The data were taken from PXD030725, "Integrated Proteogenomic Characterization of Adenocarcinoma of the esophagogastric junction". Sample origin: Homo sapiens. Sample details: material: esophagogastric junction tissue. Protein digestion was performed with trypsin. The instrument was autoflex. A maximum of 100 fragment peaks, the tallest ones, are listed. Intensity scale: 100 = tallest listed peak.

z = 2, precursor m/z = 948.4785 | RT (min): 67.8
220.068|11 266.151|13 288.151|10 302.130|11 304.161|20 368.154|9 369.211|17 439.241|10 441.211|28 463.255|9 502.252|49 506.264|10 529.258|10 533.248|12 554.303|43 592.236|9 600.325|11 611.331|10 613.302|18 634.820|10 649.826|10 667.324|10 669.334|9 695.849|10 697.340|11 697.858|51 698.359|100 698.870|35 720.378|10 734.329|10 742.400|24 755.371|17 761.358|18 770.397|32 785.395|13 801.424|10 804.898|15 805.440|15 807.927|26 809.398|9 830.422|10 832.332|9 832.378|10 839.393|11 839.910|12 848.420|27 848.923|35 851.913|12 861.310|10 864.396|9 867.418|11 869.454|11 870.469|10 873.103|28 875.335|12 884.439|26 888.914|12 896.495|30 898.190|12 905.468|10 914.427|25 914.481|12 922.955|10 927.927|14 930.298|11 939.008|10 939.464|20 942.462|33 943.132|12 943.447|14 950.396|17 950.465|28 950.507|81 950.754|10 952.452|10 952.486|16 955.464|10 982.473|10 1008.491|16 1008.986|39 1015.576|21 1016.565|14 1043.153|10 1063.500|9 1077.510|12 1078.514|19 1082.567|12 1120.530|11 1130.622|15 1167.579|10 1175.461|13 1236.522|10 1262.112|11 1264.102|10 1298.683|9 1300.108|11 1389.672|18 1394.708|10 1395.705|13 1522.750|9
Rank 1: SLSVDPNTWQTLLHER (very high)
Modified residues: none
Calculated monoisotopic mass: 1894.9537 Da
Backbone bonds with an ion: 9 of 15
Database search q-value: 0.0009
Taxon: Homo sapiens
Termini: one end was not made by the enzyme
Peaks accounted for:
288.151 → b3
302.130 → internal-SVD
304.161 → y2
369.211 → b4-H2O
441.211 → y3
502.252 → b5
554.303 → y4
697.858 → y11++
755.371 → y12++
804.898 → y13++
839.910 → y14-NH3++
848.420 → y14++
848.923 → y14++ iso1
896.495 → y7
939.464 → parent-H2O++
982.473 → b9-H2O
1082.567 → y8
1394.708 → y11
1395.705 → y11 iso1